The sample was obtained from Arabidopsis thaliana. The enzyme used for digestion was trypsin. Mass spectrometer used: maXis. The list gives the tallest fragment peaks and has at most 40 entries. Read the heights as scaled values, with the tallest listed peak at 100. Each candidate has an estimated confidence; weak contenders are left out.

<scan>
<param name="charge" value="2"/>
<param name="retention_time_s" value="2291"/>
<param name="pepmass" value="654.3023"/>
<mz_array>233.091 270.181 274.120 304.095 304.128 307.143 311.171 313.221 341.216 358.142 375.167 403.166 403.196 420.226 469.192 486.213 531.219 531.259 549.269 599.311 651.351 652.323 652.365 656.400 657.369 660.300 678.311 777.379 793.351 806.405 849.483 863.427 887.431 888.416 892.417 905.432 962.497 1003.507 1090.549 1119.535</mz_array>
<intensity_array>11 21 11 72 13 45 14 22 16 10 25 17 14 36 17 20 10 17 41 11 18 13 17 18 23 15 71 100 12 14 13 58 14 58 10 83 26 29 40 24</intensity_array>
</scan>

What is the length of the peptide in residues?
11 residues in total.

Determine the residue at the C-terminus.
Lysine, K.

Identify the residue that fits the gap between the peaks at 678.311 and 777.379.
The observed gap, 99.068, agrees with the residue mass of valine (V), 99.068.

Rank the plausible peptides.
GMDVQVEELC(+57.02)K
Certainty: firm, 99%
Next best: none found

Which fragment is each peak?
274.12 internal-LC(+57.02) | 304.10 b(3) | 307.14 y(2) | 375.17 a(4) | 403.17 b(4) | 403.20 y(3)-NH3 | 420.23 y(3) | 531.22 b(5) | 531.26 y(4)-H2O | 549.27 y(4) | 660.30 y(5)-H2O | 678.31 y(5) | 777.38 y(6) | 887.43 y(7)-H2O | 888.42 y(7)-NH3 | 905.43 y(7) | 1119.54 y(9)

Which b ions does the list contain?
b3, b4 and b5.

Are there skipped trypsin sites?
No, none.

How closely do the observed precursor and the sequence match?
+0.2 ppm, based on a calculated m/z of 654.3021.

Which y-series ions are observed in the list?
y2, y3, y4, y5, y6, y7 and y9.